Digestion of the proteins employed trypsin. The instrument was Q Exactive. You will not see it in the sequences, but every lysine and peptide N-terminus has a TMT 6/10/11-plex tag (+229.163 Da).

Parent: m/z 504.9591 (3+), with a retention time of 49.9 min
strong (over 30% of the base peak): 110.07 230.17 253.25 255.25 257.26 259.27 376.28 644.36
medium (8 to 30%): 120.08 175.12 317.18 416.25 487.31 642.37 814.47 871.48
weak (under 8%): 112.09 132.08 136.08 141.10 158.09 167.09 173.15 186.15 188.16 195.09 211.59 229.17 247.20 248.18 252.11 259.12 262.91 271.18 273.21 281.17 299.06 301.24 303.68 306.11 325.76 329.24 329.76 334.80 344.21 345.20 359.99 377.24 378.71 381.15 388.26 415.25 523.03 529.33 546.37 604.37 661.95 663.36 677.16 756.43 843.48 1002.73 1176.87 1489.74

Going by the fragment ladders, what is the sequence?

Precursor: m/z 504.9591; charge: 3+; neutral mass: 1511.855 Da.

y ions read from the C-terminal end; the starting point is water plus a proton (19.018):
y1 376.28: +357.26 = K(+229.16)
y3 642.37: +266.09 = possibly C + Y, or E + H
y? 756.43: +114.06 = possibly N, or G + G
What is left from the last y ion to MH+: 756.43 = a gap, not read here

For the b series, read from the N-terminus and start from a proton (1.007):
b1 416.25: +415.24 = W with the terminal +229.16
b2 529.33: +113.08 = L/I
b3 644.36: +115.03 = D
b5 814.47: +170.11 = possibly A + V, or G + L/I
b6 871.48: +57.01 = G
From the final b ion to the whole peptide (MH+ minus water): 623.37 = a gap, not read here

From b 644.36, y 756.43 and the neutral mass: 113.08 = L/I
From b 814.47, y 756.43 and the neutral mass: 57.03 = G

From these steps alone: WLDLGG(266.09 Da)K. Leu and Ile weigh the same, so both are written L.

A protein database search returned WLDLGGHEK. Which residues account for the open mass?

The gap of 266.09 is HE, calculated 266.102.
Peptide mass: 1511.850 Da (calculated).

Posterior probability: 99%
Fragment ions: 110.07: immonium H, 230.17: tag ion, 252.11: internal GGH, 376.28: y1, 378.71: y5²⁺, 381.15: internal GGHE, 388.26: a1, 416.25: b1, 487.31: y2-H2O, 529.33: b2, 642.37: y3, 644.36: b3, 756.43: y5, 814.47: b5, 871.48: b6